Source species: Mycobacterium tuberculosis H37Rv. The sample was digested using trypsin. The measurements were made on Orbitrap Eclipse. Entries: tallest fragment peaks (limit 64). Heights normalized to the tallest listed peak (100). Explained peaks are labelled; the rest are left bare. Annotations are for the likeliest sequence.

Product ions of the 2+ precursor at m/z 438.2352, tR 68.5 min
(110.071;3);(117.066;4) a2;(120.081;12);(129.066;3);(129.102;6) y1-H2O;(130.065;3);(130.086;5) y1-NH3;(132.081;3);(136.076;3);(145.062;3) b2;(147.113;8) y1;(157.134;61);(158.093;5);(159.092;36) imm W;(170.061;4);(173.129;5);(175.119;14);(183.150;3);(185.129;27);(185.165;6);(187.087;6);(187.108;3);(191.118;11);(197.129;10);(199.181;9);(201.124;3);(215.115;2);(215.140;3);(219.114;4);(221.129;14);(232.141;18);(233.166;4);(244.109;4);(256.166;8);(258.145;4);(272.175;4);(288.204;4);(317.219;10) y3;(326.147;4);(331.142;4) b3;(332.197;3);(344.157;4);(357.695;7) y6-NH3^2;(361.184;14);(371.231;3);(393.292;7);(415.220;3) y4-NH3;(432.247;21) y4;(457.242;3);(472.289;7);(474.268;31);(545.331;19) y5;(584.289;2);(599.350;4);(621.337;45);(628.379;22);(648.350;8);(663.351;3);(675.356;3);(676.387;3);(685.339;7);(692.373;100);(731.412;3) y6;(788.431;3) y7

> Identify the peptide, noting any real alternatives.
SGWLN[Deamidated]GIK
How sure: secure
Alternatives: none

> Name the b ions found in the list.
b2 and b3.